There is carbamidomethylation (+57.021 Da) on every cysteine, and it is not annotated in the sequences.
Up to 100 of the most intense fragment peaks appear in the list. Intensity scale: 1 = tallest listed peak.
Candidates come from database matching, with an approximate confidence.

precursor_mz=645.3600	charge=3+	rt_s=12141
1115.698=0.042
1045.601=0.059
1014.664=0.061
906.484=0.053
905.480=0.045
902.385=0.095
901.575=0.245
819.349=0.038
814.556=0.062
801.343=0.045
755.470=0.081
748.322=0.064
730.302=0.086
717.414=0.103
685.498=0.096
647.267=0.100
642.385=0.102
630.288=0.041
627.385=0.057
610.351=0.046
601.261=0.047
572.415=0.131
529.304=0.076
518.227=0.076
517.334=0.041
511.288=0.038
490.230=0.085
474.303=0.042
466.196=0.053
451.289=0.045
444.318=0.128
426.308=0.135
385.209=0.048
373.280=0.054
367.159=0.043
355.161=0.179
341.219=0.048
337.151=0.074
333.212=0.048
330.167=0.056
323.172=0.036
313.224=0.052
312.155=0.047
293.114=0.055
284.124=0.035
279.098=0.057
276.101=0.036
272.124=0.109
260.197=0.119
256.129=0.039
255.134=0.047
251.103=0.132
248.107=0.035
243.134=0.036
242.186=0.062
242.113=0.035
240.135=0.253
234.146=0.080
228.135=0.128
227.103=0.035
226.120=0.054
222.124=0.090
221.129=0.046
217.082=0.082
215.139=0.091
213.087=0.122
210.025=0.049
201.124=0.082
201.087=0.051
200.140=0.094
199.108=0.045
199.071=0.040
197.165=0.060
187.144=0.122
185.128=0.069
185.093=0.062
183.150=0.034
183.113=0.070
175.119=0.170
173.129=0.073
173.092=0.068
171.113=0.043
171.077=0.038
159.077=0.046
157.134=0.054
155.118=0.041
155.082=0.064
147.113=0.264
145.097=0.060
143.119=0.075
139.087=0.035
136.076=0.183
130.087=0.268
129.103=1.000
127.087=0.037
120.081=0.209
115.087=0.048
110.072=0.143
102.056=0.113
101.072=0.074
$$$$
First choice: (-17.03)-QKDYETATLSEIKALLK
Estimated probability: 0.90
Mods: cyclisation to pyroglutamate on the N-terminus
Neutral mass: 1933.058 Da
Annotated peaks:
101.07: imm(Q)
102.06: imm(E)
129.10: y1-H2O
130.09: y1-NH3
136.08: imm(Y)
147.11: y1
187.14: y3(2+)
222.12: b2-H2O
240.14: b2
242.19: y2-H2O
251.10: b4-NH3(2+)
260.20: y2
312.16: int. LSE-H2O
313.22: int. IKA
330.17: int. LSE
337.15: b3-H2O
355.16: b3
373.28: y3
426.31: y4-H2O
444.32: y4
451.29: y8(2+)
490.23: a4
518.23: b4
572.42: y5
647.27: b5
685.50: y6
730.30: b6-H2O
748.32: b6
801.34: b7-H2O
819.35: b7
901.58: y8
902.39: b8-H2O
1014.66: y9
1115.70: y10

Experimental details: The sample comes from Homo sapiens. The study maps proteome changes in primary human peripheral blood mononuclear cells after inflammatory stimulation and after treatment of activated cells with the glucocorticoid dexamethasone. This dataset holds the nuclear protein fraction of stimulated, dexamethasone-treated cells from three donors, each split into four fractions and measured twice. The sample: material: peripheral blood mononuclear cells; treatment: inflammatory stimulation plus dexamethasone; extract: nuclear proteins; method: Q Exactive LC-MS/MS. The sample was digested using trypsin. Fragmentation was done with HCD.